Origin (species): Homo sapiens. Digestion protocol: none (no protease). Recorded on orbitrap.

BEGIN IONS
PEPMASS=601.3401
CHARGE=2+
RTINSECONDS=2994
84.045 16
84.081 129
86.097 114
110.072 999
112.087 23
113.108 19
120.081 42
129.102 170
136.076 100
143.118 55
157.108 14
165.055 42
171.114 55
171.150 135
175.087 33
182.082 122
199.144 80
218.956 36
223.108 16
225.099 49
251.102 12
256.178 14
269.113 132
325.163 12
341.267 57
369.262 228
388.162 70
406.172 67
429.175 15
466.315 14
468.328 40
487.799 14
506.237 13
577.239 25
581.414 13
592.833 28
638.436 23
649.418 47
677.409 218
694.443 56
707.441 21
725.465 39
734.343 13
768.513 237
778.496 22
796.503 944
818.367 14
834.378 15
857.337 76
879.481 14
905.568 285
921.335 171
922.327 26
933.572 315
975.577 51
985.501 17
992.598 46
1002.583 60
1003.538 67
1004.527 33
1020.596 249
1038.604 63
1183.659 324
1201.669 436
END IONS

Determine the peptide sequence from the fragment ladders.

Precursor record: m/z 601.3401 | charge 2+ | neutral mass 1200.666 Da.

Here is the y series, read from the C-terminus and starting from water plus a proton (19.018):
y1 182.082: +163.064 = Y
y2 269.113: +87.031 = S
y3 406.172: +137.059 = H
y ion 734.343: +328.171 = a gap, left open
y ion 1003.538: +269.195 = maybe L/I + R; order not shown
Spacing between the final y ion and MH+: 198.13 = tentatively V + V

Reading the b ions from the N-terminus, with a proton (1.007) as the start:
b2 199.144: +198.137 = tentatively V + V
b4 468.328: +269.184 = maybe L/I + R; order not shown
b5 581.414: +113.086 = L/I
b6 638.436: +57.022 = G
b7 725.465: +87.029 = S
b8 796.503: +71.038 = A
b9 933.572: +137.069 = H
b10 1020.596: +87.024 = S
Gap between the last b ion and the whole peptide (MH+, less water): 163.07 = Y

These singly charged ions give only part of the sequence: [gap 198.137][gap 269.184]LGSAHSY. Leu and Ile weigh the same, so both are written L.

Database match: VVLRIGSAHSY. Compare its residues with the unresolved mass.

198.137 = VV (calculated 198.137)
269.184 = LR (calculated 269.185)
Calculated mass 1200.662 Da; observed 1200.666 Da.

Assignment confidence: 99%
Fragment matches: {"182.08": "y1", "269.11": "y2", "406.17": "y3", "734.34": "y7", "1003.54": "y9", "199.14": "b2", "468.33": "b4", "581.41": "b5", "638.44": "b6", "725.47": "b7", "796.50": "b8", "933.57": "b9", "1020.60": "b10", "251.10": "y2-18", "388.16": "y3-18", "778.50": "b8-18", "1002.58": "b10-18", "171.15": "a2", "768.51": "a8", "905.57": "a9", "992.60": "a10", "1201.67": "prec", "143.12": "internal-IG-28", "171.11": "internal-IG", "225.10": "internal-HS", "369.26": "internal-VLR", "86.10": "Imm-L/I", "110.07": "Imm-H", "112.09": "Imm-R-17", "136.08": "Imm-Y"}